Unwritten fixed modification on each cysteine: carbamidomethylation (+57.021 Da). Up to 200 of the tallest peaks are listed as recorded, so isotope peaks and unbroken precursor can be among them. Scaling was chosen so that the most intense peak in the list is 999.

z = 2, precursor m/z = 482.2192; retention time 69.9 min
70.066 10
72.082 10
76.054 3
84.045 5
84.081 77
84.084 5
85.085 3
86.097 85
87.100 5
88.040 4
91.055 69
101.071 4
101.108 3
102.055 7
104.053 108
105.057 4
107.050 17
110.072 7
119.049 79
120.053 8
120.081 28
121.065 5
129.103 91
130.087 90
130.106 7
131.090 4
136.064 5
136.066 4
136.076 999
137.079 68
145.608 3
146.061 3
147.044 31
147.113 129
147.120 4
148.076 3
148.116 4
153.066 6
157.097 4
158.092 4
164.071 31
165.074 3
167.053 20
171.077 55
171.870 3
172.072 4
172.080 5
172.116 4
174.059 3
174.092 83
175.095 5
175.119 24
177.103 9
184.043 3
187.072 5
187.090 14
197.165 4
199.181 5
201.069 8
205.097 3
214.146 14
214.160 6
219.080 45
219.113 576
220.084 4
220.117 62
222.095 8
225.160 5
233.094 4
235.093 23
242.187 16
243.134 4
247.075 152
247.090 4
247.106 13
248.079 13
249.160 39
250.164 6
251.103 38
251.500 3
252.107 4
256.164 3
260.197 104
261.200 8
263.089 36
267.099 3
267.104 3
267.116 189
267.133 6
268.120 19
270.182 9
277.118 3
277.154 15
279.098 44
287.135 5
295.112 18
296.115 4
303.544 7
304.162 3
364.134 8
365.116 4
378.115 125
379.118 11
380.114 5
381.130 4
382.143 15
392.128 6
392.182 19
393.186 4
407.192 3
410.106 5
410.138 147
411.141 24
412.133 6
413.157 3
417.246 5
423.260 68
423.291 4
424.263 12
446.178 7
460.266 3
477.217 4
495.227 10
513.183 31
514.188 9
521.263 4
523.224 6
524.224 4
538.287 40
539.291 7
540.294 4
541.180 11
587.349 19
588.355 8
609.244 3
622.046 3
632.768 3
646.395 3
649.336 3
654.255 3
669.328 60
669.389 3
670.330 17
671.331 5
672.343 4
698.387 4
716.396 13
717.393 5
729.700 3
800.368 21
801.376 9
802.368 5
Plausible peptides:
* YMMDYLK: 0.99
PTMs: none
Formula: C44H66N8O12S2
Monoisotopic mass: 962.4242 Da
Bond coverage: 6 of 6
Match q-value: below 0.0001
Species: Staphylococcus aureus
Precursor neutral mass: 962.424 Da
Peak identities: 147.113 y1; 260.197 y2; 423.260 y3; 538.287 y4; 669.328 y5; 800.368 y6; 295.112 b2; 541.180 b4; 129.103 y1-H2O; 130.087 y1-NH3; 242.187 y2-H2O; 521.263 y4-NH3; 267.116 a2; 513.183 a4; 219.080 int. MD-CO; 235.093 int. MM-CO; 247.075 int. MD; 249.160 int. YL-CO; 251.103 int. DY-CO; 263.089 int. MM; 277.154 int. YL; 279.098 int. DY; 378.115 int. MMD; 392.182 int. DYL; 410.138 int. MDY; 523.224 int. MDYL; 84.081 imm. K-NH3; 86.097 imm. L/I; 88.040 imm. D; 101.108 imm. K; 104.053 imm. M; 136.076 imm. Y; 85.085 imm. K-NH3 M+1; 87.100 imm. L/I M+1; 105.057 imm. M M+1; 130.106 y1-H2O M+1; 131.090 y1-NH3 M+1; 137.079 imm. Y M+1; 148.116 y1 M+1; 220.084 int. MD-CO M+1; 248.079 int. MD M+1; 250.164 int. YL-CO M+1; 252.107 int. DY-CO M+1; 261.200 y2 M+1; 268.120 a2 M+1; 296.115 b2 M+1; 379.118 int. MMD M+1; 393.186 int. DYL M+1; 411.141 int. MDY M+1; 424.263 y3 M+1; 514.188 a4 M+1; 524.224 int. MDYL M+1; 539.291 y4 M+1; 540.294 y4 M+2; 670.330 y5 M+1; 671.331 y5 M+2; 801.376 y6 M+1

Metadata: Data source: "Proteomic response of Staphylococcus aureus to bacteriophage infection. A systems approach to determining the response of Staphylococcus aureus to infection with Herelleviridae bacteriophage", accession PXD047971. This sample is of Staphylococcus aureus origin. Sample conditions: strain: SA191REV (sequence type 239); material: cells; medium: LB. Enzyme used for proteolysis: trypsin. These spectra were measured on Q Exactive HF.